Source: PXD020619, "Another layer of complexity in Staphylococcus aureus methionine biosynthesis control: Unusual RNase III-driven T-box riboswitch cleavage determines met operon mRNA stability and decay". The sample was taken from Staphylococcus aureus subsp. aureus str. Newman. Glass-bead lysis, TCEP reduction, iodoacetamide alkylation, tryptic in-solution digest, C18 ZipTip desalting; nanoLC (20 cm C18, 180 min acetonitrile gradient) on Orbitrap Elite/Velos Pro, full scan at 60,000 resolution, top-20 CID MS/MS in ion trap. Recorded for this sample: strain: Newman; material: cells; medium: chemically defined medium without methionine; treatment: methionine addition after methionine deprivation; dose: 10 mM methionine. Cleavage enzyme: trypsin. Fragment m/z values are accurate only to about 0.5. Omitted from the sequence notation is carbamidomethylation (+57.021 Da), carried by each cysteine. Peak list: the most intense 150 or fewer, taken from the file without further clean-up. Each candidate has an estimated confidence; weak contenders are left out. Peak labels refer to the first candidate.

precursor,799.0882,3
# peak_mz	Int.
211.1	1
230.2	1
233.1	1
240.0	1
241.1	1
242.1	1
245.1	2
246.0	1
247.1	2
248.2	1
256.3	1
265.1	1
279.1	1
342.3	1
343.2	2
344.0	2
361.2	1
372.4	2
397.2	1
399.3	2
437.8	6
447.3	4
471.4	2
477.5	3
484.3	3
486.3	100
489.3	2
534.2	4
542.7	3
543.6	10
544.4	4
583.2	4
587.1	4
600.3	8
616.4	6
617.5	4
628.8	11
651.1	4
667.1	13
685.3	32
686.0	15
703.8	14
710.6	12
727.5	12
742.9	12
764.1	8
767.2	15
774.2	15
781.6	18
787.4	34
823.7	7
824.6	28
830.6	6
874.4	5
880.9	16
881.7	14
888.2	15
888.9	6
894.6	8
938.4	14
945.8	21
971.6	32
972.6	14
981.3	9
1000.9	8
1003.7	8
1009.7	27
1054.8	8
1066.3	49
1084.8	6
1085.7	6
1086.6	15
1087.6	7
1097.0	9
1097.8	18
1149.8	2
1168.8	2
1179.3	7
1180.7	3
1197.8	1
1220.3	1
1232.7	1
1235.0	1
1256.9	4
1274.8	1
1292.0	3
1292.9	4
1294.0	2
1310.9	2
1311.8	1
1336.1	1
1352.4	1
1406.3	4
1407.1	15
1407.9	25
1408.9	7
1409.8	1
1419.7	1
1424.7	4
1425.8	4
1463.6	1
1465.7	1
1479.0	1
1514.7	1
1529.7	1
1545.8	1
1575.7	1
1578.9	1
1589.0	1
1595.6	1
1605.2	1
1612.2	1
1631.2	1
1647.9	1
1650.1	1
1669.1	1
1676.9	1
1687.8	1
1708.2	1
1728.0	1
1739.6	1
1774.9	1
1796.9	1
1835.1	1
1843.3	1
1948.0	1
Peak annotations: 447.3 (y3 +FDR(+10.01)), 583.2 (y4 +K(+8.01)), 727.5 (y6 +GS), 874.4 (y7 +F), 437.8 (y7^2), 971.6 (y8 +P), 486.3 (y8^2), 1086.6 (y9 +D), 543.6 (y9^2), 600.3 (y10^2 +I), 628.8 (y11^2 +G), 685.3 (y12^2 +L), 742.9 (y13^2 +D), 824.6 (y14^2 +Y), 880.9 (y15^2 +L), 945.8 (y16^2 +E), 1009.7 (y17^2 +Q), 1066.3 (y18^2 +L), 1424.7 (b12), 489.3 (b4-17), 894.6 (b7-17), 703.8 (b12-18^2), 1097.0 (b19-18^2), 1000.9 (y17-18^2 or y17-17^2), 972.6 (y8 iso1), 1087.6 (y9 iso1), 1425.8 (b12 iso1)
Possible sequences:
#1 QK(+8.01)LQELYDLGIDPFGSK(+8.01)FDR(+10.01) (high)
Modifications: a heavy SILAC label on K2, a heavy SILAC label on K17 and a heavy SILAC label on R20
Chemical formula: C90[13C]18H165N19[15N]8O33
Mass error: -0.1 ppm
Matched intensity: 53%